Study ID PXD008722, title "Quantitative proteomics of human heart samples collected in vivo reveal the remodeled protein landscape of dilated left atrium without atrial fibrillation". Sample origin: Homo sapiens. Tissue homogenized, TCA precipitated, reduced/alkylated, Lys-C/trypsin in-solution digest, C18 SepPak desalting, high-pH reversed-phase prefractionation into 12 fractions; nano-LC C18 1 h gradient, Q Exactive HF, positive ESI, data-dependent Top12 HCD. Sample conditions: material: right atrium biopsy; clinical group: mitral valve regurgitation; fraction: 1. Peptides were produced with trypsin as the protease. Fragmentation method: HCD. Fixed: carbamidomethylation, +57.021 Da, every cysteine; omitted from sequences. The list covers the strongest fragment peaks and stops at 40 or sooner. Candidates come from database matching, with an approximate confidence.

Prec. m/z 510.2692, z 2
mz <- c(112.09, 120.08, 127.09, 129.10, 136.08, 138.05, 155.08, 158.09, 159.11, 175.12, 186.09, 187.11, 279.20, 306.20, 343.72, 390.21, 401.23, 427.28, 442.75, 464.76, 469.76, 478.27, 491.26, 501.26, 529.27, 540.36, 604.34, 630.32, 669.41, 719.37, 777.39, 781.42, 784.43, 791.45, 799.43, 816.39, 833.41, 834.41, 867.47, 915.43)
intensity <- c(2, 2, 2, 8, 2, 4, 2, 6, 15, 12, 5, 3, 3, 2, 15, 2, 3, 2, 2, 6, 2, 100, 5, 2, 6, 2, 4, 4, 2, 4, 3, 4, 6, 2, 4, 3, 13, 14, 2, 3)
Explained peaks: y1 175.12, y4^2 279.20, y5^2 343.72, y6^2 401.23, y1-NH3 158.09, y3-NH3 427.28, y4-NH3 540.36, y5-NH3 669.41, y6-NH3 784.43, b2-CH4SO 155.08, b7-CH4SO 781.42, parent-CH4SO^2 478.27, parent-H2O^2 501.26, imm(R-NH3) 112.09
Candidates:
#1 AM(ox)DELLRR | almost certain
Chemical formula: C41H74N14O14S | Explained intensity: 57% | Source protein: Malonyl-CoA decarboxylase, mitochondrial (MLYCD, O95822) | Organism: Homo sapiens
Probable co-eluting peptide: NAGFTPQER, charge 2, m/z 510.25; its peaks: b2 186.09, y4 529.27, y5 630.32, y6 777.39, y7 834.41